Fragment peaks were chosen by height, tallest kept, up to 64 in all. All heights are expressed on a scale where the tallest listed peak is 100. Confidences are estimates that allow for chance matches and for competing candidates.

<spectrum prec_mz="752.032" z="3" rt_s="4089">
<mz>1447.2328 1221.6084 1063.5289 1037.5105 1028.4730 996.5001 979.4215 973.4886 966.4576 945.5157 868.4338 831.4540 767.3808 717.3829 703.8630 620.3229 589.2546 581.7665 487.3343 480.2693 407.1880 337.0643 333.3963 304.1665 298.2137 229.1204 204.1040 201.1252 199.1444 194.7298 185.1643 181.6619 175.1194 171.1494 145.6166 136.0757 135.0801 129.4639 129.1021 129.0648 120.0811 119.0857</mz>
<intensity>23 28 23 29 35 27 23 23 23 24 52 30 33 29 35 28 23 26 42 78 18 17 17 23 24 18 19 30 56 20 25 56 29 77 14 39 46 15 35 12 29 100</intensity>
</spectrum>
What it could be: {"VVVVDC(+57.02)HDNGDVDLDDLRAK": "probable, 90%"}
Modified residues: carbamidomethylation on C6
Formula: C93H152N28O35S
Explained intensity: 26%
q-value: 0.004
Protein match: Probable glycine dehydrogenase (decarboxylating) (gcvP, P9WN53)
Taxon: Mycobacterium tuberculosis
Residues the ladder does not order: V4-V12, D13-L14, L17-K20
Labelled peaks: 129.1021 is y1-H2O, 171.1494 is a2, 199.1444 is b2, 201.1252 is y2-NH3, 298.2137 is b3, 487.3343 is y4, 717.3829 is y6, 945.5157 is y8, 1028.4730 is y18++

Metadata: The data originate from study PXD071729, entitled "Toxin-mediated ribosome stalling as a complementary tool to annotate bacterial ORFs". The origin of the sample is Mycobacterium tuberculosis H37Rv. Digestion enzyme: trypsin. Spectra from Orbitrap Eclipse.